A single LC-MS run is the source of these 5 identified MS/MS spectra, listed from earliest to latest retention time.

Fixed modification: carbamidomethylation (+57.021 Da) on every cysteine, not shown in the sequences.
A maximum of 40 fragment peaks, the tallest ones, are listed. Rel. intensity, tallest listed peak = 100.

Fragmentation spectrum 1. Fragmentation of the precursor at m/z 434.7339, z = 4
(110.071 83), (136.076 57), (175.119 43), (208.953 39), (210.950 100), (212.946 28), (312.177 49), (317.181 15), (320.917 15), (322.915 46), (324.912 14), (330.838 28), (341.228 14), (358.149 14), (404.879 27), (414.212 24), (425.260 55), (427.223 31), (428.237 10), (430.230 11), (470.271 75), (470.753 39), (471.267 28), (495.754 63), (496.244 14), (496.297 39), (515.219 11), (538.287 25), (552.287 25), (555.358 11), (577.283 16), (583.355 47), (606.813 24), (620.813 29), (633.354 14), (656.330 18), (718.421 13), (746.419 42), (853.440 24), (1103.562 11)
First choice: RLAELYHGYHAIHR
Probability correct: 0.99
Fragment ions:
- y_1 +R, 175.119
- y_2 +H, 312.177
- y_3 +I, 425.260
- y_4 +A, 496.297
- y_5 +H, 633.354
- y_5++, 317.181
- y_7 +GY, 853.440
- y_7++, 427.223
- y_8++ +H, 495.754
- y_8+++, 330.838
- y_9++ +Y, 577.283
- b_3 +RLA, 341.228
- b_4 +E, 470.271
- b_5 +L, 583.355
- b_6 +Y, 746.419
- b_8++ +HG, 470.753
- b_9 +Y, 1103.562
- b_9++, 552.287
- b_10++ +H, 620.813
- b_10+++, 414.212
- b_11++ +A, 656.330
- a_5, 555.358
- a_6, 718.421
- p-H2O++++, 430.230
- int(YHG), 358.149
- Imm-H, 110.071
- Imm-Y, 136.076

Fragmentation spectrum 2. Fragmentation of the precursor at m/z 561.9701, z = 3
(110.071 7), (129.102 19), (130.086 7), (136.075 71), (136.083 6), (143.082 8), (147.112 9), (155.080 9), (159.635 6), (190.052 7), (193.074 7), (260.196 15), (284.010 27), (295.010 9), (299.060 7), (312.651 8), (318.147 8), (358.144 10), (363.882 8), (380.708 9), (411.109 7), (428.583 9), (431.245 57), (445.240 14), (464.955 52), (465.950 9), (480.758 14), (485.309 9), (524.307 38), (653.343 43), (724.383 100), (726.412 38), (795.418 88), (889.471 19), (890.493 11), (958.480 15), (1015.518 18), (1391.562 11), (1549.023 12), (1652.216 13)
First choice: KKLDSPGYAAETYLK
Probability correct: 0.99
Fragment ions:
- y_1 +K, 147.112
- y_2 +L, 260.196
- y_4 +TY, 524.307
- y_5 +E, 653.343
- y_6 +A, 724.383
- y_7 +A, 795.418
- y_8 +Y, 958.480
- y_9 +G, 1015.518
- b_2++ +KK, 129.102
- b_4 +LD, 485.309
- b_7 +SPG, 726.412
- b_8 +Y, 889.471
- b_8++, 445.240
- b_9++ +A, 480.758
- y_1-NH3, 130.086
- int(AA), 143.082
- int(PG), 155.080
- Imm-Y, 136.075

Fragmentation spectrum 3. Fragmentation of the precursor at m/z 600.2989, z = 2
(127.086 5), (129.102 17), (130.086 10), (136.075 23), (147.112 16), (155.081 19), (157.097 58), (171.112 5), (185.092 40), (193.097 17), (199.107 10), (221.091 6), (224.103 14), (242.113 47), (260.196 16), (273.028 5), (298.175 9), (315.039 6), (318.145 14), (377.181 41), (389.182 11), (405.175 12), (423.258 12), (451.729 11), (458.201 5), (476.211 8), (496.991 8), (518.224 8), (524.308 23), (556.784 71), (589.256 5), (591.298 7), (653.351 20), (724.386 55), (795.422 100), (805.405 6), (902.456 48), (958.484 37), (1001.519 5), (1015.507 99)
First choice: SPGYAAETYLK
Probability correct: 0.99
Fragment ions:
- y_1 +K, 147.112
- y_2 +L, 260.196
- y_3 +Y, 423.258
- y_4 +T, 524.308
- y_5 +E, 653.351
- y_6 +A, 724.386
- y_7 +A, 795.422
- y_8 +Y, 958.484
- y_9 +G, 1015.507
- y_10++ +P, 556.784
- b_2 +SP, 185.092
- b_3 +G, 242.113
- b_4 +Y, 405.175
- b_5 +A, 476.211
- y_1-H2O, 129.102
- y_1-NH3, 130.086
- b_3-H2O, 224.103
- b_5-H2O, 458.201
- a_2, 157.097
- a_4, 377.181
- p-H2O++, 591.298
- int(PG-CO), 127.086
- int(PG), 155.081
- int(GY-CO), 193.097
- int(GY), 221.091
- int(PGY), 318.145
- int(PGYA), 389.182
- int(PGYAAE), 589.256
- Imm-Y, 136.075

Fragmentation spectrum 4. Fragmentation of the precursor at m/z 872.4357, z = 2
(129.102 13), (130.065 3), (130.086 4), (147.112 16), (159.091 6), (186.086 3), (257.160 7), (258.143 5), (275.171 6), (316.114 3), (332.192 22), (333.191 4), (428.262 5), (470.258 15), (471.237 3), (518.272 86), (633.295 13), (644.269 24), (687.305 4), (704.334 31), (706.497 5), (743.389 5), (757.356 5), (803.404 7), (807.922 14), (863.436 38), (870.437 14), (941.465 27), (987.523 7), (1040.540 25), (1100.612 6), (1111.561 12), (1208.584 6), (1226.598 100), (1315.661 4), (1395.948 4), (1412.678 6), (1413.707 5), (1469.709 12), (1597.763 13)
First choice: EERNDILAVADWGQK
Probability correct: 0.99
Fragment ions:
- y_1 +K, 147.112
- y_2 +Q, 275.171
- y_3 +G, 332.192
- y_4 +W, 518.272
- y_5 +D, 633.295
- y_6 +A, 704.334
- y_7 +V, 803.404
- y_9 +LA, 987.523
- y_10 +I, 1100.612
- y_13++ +RND, 743.389
- y_14++ +E, 807.922
- b_5, 644.269
- b_6 +I, 757.356
- b_7 +L, 870.437
- b_8 +A, 941.465
- b_8++, 471.237
- b_9 +V, 1040.540
- b_10 +A, 1111.561
- b_11 +D, 1226.598
- b_12 +W, 1412.678
- b_13 +G, 1469.709
- b_14 +Q, 1597.763
- y_1-H2O, 129.102
- y_1-NH3, 130.086
- y_2-H2O, 257.160
- y_2-NH3, 258.143
- y_6-NH3, 687.305
- b_11-H2O, 1208.584
- p-H2O++, 863.436
- int(GQ), 186.086
- Imm-W, 159.091

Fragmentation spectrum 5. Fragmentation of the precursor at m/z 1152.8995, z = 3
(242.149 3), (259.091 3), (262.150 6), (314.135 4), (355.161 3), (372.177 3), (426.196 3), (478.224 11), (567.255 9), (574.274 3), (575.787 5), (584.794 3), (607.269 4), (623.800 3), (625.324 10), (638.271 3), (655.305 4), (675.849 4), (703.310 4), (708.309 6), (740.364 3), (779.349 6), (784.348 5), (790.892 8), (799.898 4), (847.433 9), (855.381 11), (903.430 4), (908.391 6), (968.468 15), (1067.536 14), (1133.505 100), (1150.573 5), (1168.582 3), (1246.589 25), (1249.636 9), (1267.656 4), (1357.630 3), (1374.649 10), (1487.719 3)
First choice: NPASDGLEAIVTVTETLEELQLPQEATESESR
Probability correct: 0.99
Fragment ions:
- y_2 +SR, 262.150
- y_4 +SE, 478.224
- y_5 +E, 607.269
- y_6 +T, 708.309
- y_7 +A, 779.349
- y_8 +E, 908.391
- y_10 +PQ, 1133.505
- y_10++, 567.255
- y_11 +L, 1246.589
- y_11++, 623.800
- y_12 +Q, 1374.649
- y_13 +L, 1487.719
- b_7, 655.305
- b_8 +E, 784.348
- b_9 +A, 855.381
- b_10 +I, 968.468
- b_11 +V, 1067.536
- b_12 +T, 1168.582
- b_13 +V, 1267.656
- y_12-NH3, 1357.630
- y_14-H2O++, 799.898
- b_7-NH3, 638.271
- b_12-H2O, 1150.573
- b_13-H2O, 1249.636
- int(LQ), 242.149
- int(EE), 259.091
- int(PQE), 355.161
- int(LEE), 372.177
- int(PQEA), 426.196

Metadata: Species sampled: Homo sapiens. Fragmentation used: HCD.